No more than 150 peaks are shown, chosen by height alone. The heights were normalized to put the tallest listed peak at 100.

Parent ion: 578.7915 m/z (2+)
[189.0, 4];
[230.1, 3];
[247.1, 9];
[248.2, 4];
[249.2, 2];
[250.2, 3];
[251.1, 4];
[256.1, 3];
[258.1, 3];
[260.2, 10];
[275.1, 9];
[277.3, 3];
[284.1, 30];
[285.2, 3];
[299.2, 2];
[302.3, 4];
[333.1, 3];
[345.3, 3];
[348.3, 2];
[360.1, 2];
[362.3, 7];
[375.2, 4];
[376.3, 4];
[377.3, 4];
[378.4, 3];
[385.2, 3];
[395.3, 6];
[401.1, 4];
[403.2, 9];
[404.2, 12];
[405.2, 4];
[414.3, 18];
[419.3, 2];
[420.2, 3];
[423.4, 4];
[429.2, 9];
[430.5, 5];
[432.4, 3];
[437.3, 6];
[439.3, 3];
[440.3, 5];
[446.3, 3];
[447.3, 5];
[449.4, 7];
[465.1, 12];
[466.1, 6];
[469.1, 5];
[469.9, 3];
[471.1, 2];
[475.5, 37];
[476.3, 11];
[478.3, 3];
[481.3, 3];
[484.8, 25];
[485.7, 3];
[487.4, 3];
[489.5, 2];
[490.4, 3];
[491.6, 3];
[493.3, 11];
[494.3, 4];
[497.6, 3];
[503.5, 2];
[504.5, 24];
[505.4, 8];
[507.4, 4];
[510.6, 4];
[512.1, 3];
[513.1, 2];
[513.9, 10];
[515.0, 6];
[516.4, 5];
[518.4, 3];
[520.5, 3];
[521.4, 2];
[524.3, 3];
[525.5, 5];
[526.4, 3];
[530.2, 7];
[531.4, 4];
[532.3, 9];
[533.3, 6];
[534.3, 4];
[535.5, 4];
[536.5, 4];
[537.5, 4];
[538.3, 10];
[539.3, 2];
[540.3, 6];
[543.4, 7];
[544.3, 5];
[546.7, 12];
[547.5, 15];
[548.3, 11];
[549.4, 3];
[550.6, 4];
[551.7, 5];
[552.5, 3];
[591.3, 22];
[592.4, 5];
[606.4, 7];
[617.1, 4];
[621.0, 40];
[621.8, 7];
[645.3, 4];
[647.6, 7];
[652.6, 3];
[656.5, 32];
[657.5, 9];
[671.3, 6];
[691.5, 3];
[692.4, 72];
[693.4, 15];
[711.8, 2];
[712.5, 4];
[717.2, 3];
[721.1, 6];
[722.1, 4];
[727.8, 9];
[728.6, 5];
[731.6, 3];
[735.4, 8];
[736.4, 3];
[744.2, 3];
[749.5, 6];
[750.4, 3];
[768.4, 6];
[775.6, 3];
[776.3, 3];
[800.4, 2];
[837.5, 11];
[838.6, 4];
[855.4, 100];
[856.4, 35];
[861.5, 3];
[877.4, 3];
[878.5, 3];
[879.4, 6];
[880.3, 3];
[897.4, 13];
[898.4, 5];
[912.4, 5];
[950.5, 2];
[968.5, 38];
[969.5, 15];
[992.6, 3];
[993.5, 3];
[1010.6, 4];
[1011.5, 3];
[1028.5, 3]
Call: STIYTSEDLK
Estimated confidence: 0.99
Modifications: none; Calculated monoisotopic mass: 1155.5659 Da; Share of listed intensity explained: 40%; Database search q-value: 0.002; Protein match: Phenylalanine--tRNA ligase beta subunit (pheT, Q601U6); Location: 563-572; Neutral mass: 1155.568 Da
Fragment ions:
ion	m/z
y2	260.2
y3	375.2
y5	591.3
y6	692.4
y7	855.4
y8	968.5
y8^2	484.8
b2	189.0
b3	302.3
b4	465.1
b8	897.4
b9	1010.6
y7-18	837.5
y8-18	950.5
b3-18	284.1
b4-18	447.3
b8-18	879.4
a4	437.3
a5	538.3
y5 13C	592.4
y6 13C	693.4
y7-18 13C	838.6
y7 13C	856.4
b8-18 13C	880.3
b8 13C	898.4
y8 13C	969.5
b9 13C	1011.5

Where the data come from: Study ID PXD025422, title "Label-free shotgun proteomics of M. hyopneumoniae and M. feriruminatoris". The study covers Mesomycoplasma hyopneumoniae 232 and Mycoplasma feriruminatoris. The digesting enzyme was trypsin. Mass spectrometer LTQ Orbitrap Velos, fragmentation CID. Fragments were measured at unit resolution, so match them within 0.5 m/z.